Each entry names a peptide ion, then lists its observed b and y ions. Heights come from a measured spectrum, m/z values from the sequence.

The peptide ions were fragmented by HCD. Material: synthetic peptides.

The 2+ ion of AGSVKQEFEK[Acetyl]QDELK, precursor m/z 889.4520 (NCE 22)
147.113;0.150 = y1
216.098;0.090 = b3
260.197;0.330 = y2
315.166;0.190 = b4
389.239;0.200 = y3
443.261;0.340 = b5
504.266;0.150 = y4
571.320;0.410 = b6
632.325;0.180 = y5
700.362;0.320 = b7
732.372;0.720 = y11²⁺
759.857;0.310 = b13²⁺
781.907;0.470 = y12²⁺
802.430;0.560 = y6
816.399;0.180 = b14²⁺
825.423;0.390 = y13²⁺
847.431;0.360 = b8
931.473;0.180 = y7
976.473;0.470 = b9
1078.542;0.650 = y8
1146.579;0.130 = b10
1207.584;0.620 = y9
1274.638;0.170 = b11
1335.643;1.000 = y10
1389.664;0.150 = b12
1463.738;0.390 = y11
1518.707;0.320 = b13

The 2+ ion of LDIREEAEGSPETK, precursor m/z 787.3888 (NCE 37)
147.113;0.370 = y1
229.118;0.070 = b2
248.160;1.000 = y2
377.203;0.060 = y3
414.217;0.030 = b7²⁺
474.256;0.520 = y4
478.738;0.040 = b8²⁺
498.303;0.070 = b4
507.249;0.040 = b9²⁺
550.765;0.010 = b10²⁺
561.288;0.060 = y5
616.791;0.010 = y11²⁺
618.309;0.100 = y6
627.346;0.040 = b5
673.333;0.650 = y12²⁺
714.336;0.020 = b13²⁺
747.352;0.040 = y7
756.389;0.150 = b6
818.389;0.050 = y8
827.426;0.150 = b7
947.432;0.030 = y9
956.468;0.230 = b8
1013.490;0.180 = b9
1076.474;0.040 = y10
1100.522;0.470 = b10
1197.575;0.020 = b11
1326.617;0.210 = b12
1427.665;0.020 = b13

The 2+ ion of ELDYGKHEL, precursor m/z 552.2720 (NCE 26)
132.102;0.050 = y1
243.134;0.530 = b2
261.145;0.070 = y2
358.161;0.160 = b3
373.695;0.340 = y6²⁺
398.203;0.290 = y3
422.203;0.070 = b7²⁺
431.209;0.380 = y7²⁺
486.725;0.700 = b8²⁺
487.751;0.300 = y8²⁺
521.224;0.030 = b4
526.298;0.060 = y4
578.246;0.010 = b5
583.320;0.520 = y5
706.341;0.020 = b6
746.383;0.480 = y6
861.410;1.000 = y7
972.442;0.080 = b8
974.494;0.030 = y8

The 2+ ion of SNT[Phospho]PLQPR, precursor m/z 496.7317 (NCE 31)
175.119;0.050 = y1
202.082;0.220 = b2
272.172;0.410 = y2
305.687;0.210 = y5²⁺
383.096;0.120 = b3
400.230;0.230 = y3
513.314;0.220 = y4
593.233;0.010 = b5
610.367;1.000 = y5
791.381;0.010 = y6

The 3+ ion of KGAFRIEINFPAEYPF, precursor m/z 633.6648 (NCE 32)
166.086;0.020 = y1
263.139;1.000 = y2
426.202;0.050 = y3
515.296;0.040 = b9²⁺
588.830;0.150 = b10²⁺
637.356;0.060 = b11²⁺
672.875;0.120 = b12²⁺
737.396;0.190 = b13²⁺
802.457;0.020 = b7
818.928;0.050 = b14²⁺
915.541;0.020 = b8
1029.584;0.030 = b9
1176.652;0.060 = b10

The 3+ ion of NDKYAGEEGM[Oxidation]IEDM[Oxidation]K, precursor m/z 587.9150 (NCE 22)
147.113;0.080 = y1
294.148;0.250 = y2
326.155;0.180 = y5²⁺
358.172;0.350 = b3
389.672;0.080 = b7²⁺
399.672;0.270 = y6²⁺
409.175;0.330 = y3
428.183;0.470 = y7²⁺
454.193;0.100 = b8²⁺
482.704;0.200 = b9²⁺
492.704;0.260 = y8²⁺
521.235;0.250 = b4
538.218;1.000 = y4
556.222;0.500 = b10²⁺
557.226;0.090 = y9²⁺
585.736;0.410 = y10²⁺
592.273;0.390 = b5
612.764;0.140 = b11²⁺
621.255;0.260 = y11²⁺
649.294;0.150 = b6
651.302;0.980 = y5
677.285;0.060 = b12²⁺
702.786;0.430 = y12²⁺
734.798;0.040 = b13²⁺
778.337;0.420 = b7
798.337;0.190 = y6
808.316;0.030 = b14²⁺
855.359;0.450 = y7
907.379;0.320 = b8
964.401;0.300 = b9
984.401;0.140 = y8
1111.436;0.300 = b10
1113.444;0.030 = y9
1170.465;0.030 = y10

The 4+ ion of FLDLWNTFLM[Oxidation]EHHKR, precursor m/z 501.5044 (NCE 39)
175.119;0.880 = y1
220.640;0.060 = y3²⁺
261.160;0.490 = b2
289.169;0.270 = y4²⁺
303.214;0.400 = y2
353.691;0.120 = y5²⁺
376.187;1.000 = b3
427.208;0.270 = y6²⁺
440.273;0.830 = y3
483.751;0.500 = y7²⁺
489.271;0.110 = b4
557.285;0.290 = y8²⁺
577.332;0.650 = y4
607.809;0.200 = y9²⁺
706.374;0.540 = y5
853.410;0.190 = y6
890.441;0.050 = b7
966.494;0.160 = y7

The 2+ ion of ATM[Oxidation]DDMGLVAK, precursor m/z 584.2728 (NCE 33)
147.113;0.530 = y1
173.092;0.250 = b2
218.150;0.730 = y2
317.218;0.420 = y3
430.302;0.100 = y4
487.324;0.440 = y5
498.230;0.140 = y9²⁺
548.754;0.120 = y10²⁺
550.181;0.040 = b5
618.364;0.510 = y6
733.391;0.330 = y7
738.243;0.040 = b7
848.418;1.000 = y8
995.454;0.370 = y9